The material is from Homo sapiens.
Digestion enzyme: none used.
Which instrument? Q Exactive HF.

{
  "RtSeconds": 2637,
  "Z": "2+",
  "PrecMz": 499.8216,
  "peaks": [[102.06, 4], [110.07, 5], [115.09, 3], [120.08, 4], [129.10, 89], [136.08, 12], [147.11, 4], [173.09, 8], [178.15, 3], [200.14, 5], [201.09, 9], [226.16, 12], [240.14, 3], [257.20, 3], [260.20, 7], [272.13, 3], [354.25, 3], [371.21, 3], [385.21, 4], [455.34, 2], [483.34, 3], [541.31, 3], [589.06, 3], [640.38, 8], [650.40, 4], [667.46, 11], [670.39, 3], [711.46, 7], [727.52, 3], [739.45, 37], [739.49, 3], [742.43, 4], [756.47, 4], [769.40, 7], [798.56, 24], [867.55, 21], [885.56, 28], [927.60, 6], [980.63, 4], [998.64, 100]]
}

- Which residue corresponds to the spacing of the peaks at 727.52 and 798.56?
  Spacing 71.04 -> alanine (A), residue mass 71.04.

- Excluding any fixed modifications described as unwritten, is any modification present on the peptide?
  None to report.

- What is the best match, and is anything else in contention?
  1. AEALRVVKI - high, 85%
2. AEARLVVKL - very low, 15%
Another sequence also explains some of the peaks.

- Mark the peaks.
  * 260.20 = y2
* 727.52 = y6
* 798.56 = y7
* 927.60 = y8
* 201.09 = b2
* 272.13 = b3
* 541.31 = b5
* 640.38 = b6
* 739.45 = b7
* 867.55 = b8
* 173.09 = a2
* 711.46 = a7
* 998.64 = precursor
* 483.34 = int RVVK
* 102.06 = immonium E

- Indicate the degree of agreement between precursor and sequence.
  theoretical_mz=499.8215; error=+0.2 ppm.

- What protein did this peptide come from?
  RNA-binding protein 6 (RBM6, P78332), residues 710 to 718.

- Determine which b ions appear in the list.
  b2, b3, b5, b6, b7 and b8.